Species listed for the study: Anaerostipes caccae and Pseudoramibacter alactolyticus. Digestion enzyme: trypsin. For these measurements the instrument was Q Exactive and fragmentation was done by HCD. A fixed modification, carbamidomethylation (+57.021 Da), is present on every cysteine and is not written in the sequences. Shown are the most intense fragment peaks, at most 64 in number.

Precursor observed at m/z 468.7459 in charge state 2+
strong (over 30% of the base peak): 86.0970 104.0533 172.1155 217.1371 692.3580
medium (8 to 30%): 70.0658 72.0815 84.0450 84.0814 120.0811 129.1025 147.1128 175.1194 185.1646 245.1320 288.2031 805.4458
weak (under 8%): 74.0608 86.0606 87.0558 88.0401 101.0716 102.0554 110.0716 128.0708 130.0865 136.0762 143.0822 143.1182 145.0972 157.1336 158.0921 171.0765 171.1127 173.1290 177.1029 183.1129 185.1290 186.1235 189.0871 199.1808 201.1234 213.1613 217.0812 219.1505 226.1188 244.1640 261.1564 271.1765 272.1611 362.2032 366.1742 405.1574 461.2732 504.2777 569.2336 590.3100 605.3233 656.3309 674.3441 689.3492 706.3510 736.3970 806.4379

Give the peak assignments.
mz,ion
175.1194,y1
288.2031,y2
504.2777,y4
605.3233,y5
692.3580,y6
805.4458,y7
245.1320,b2
158.0921,y1-NH3
271.1765,y2-NH3
674.3441,y6-H2O
217.1371,a2
171.0765,internal ST-H2O
173.1290,internal IS-CO
183.1129,internal IS-H2O
189.0871,internal ST
201.1234,internal IS
217.0812,internal SE
74.0608,Imm-T
84.0450,Imm-E-H2O
86.0970,Imm-L/I
102.0554,Imm-E
104.0533,Imm-M

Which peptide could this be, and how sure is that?
MISTSEIR
Reliability: 99%